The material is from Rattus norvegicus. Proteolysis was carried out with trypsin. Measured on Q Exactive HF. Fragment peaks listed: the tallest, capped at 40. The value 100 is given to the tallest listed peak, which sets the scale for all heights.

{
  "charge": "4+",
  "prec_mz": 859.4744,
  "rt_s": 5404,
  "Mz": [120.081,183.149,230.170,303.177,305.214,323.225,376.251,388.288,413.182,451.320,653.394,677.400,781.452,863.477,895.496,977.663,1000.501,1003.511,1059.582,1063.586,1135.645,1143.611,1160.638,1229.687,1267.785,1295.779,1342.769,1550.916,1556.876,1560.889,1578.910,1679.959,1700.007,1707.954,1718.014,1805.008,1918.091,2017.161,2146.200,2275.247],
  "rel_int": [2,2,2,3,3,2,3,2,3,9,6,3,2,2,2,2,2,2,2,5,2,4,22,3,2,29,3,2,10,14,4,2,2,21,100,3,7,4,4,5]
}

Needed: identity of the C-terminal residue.
Lysine (K)

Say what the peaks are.
y1 +K[TMTpro] = 451.320, y2 +W[Oxidation] = 653.394, y3 +Q = 781.452, y4 +N = 895.496, y6 +PA = 1063.586, y7 +P = 1160.638, b3 +[TMTpro]-MLQ = 677.400, b4 +W = 863.477, b5 +K[TMTpro] = 1295.779, b7 +PW = 1578.910, b8 +E = 1707.954, b9 +P = 1805.008, b10 +L = 1918.091, b11 +V = 2017.161, b12 +E = 2146.200, b13 +E = 2275.247, y7-NH3 = 1143.611, b7-H2O = 1560.889, a5 = 1267.785, a7 = 1550.916, a8 = 1679.959, int(PWE) = 413.182, intact tag = 305.214

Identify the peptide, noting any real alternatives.
[TMTpro]-MLQWK[TMTpro]PWEPLVEEPPANQW[Oxidation]K[TMTpro]
ID confidence: 90%